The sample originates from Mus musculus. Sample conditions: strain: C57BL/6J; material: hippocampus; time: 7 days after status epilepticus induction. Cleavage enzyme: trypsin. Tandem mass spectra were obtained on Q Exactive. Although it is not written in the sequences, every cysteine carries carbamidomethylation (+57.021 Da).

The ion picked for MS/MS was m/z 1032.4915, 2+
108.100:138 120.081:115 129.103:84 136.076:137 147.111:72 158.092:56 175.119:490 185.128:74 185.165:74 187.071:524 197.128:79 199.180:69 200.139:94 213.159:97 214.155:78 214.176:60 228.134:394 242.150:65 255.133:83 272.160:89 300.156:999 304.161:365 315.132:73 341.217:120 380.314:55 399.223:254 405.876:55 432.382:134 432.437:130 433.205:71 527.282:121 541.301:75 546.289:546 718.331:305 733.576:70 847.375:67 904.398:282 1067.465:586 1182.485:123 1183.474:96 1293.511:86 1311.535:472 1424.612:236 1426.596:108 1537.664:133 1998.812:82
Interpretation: DALVQLIEDYGEGDIEER
Confidence in the match: 99%
Mods: none
Precursor error: -0.5 ppm
Intensity explained: 80%
Backbone bonds with an ion: 15 of 17
Species: Mus musculus
Measured neutral mass: 2062.968 Da
Fragment ions:
175.12  y1
304.16  y2
433.21  y3
546.29  y4
718.33  y6
847.38  y7
904.40  y8
1067.47  y9
1182.49  y10
1311.54  y11
1424.61  y12
187.07  b2
300.16  b3
399.22  b4
527.28  b5
158.09  y1-NH3
1293.51  y11-H2O
272.16  a3
185.13  int. AL
185.17  int. LV-CO
200.14  int. VQ-CO
213.16  int. LV
214.16  int. QL-CO
228.13  int. VQ
242.15  int. QL
341.22  int. LVQ
136.08  Y immonium